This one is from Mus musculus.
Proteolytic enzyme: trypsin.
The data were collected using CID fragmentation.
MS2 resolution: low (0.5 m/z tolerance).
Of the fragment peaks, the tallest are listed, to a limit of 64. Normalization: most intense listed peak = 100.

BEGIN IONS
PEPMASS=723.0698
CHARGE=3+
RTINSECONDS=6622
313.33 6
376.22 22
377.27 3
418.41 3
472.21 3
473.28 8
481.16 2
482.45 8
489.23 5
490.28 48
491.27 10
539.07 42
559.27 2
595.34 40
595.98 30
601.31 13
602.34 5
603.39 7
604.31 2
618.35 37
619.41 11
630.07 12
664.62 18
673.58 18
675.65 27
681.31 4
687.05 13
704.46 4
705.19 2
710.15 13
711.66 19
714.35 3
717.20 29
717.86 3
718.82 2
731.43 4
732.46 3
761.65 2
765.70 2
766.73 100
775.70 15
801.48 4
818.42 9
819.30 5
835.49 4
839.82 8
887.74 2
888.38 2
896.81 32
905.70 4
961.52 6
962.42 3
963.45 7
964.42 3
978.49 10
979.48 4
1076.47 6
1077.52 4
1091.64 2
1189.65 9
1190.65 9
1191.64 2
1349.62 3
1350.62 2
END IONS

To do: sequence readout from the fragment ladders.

The uncharged mass of the precursor at m/z 723.0698 (3+) is 2166.188 Da.

With water plus a proton (19.018) as the starting point, the y ladder from the C-terminus reads:
y1 376.22: +357.20 = K(+229.16)
y2 490.28: +114.06 = N
y3 618.35: +128.07 = Q
y4 731.43: +113.08 = L/I
y5 818.42: +86.99 = S
y6 978.49: +160.07 = C(+57.02)
y7 1091.64: +113.15 = L/I
MH+ minus the last y ion: 1075.55 = an unresolved gap

In the b series, reading runs from the N-terminus and begins at a proton (1.007):
b2 472.21: +471.20 = tentatively E + L/I, or N + Q, after taking off the terminal +229.16, order unknown
b3 559.27: +87.06 = S
b5 835.49: +276.22 = tentatively E + F, or E + M(+15.99), or L/I + Y, order unknown
b6 963.45: +127.96 = Q
b7 1076.47: +113.02 = L/I
b8 1189.65: +113.18 = L/I
b9 1349.62: +159.97 = C(+57.02)

So far the sequence reads [471.20]S[276.22]QLLC(cam)SLQNK(tmt), with masses in place of the unread parts. Read L as L or I.

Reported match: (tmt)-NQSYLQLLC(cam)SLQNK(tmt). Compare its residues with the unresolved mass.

(tmt)-NQ accounts for the 471.20 gap (calc. 471.264).
YL accounts for the 276.22 gap (calc. 276.147).
The whole peptide comes to 2166.187 Da, against 2166.188 measured.

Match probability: 99%
Identified fragments: 376.22 is y1, 490.28 is y2, 618.35 is y3, 731.43 is y4, 818.42 is y5, 978.49 is y6, 1091.64 is y7, 472.21 is b2, 559.27 is b3, 835.49 is b5, 963.45 is b6, 1076.47 is b7, 539.07 is b7^2+, 1189.65 is b8, 595.34 is b8^2+, 1349.62 is b9, 675.65 is b9^2+, 775.70 is b11^2+, 896.81 is b13^2+, 473.28 is y2-NH3, 601.31 is y3-NH3, 801.48 is y5-NH3, 961.52 is y6-NH3, 766.73 is b11-H2O^2+, 717.20 is prec-H2O^3+, 377.27 is y1 M+1, 491.27 is y2 M+1, 602.34 is y3-NH3 M+1, 619.41 is y3 M+1, 819.30 is y5 M+1, 962.42 is y6-NH3 M+1, 964.42 is b6 M+1, 979.48 is y6 M+1, 1077.52 is b7 M+1, 1350.62 is b9 M+1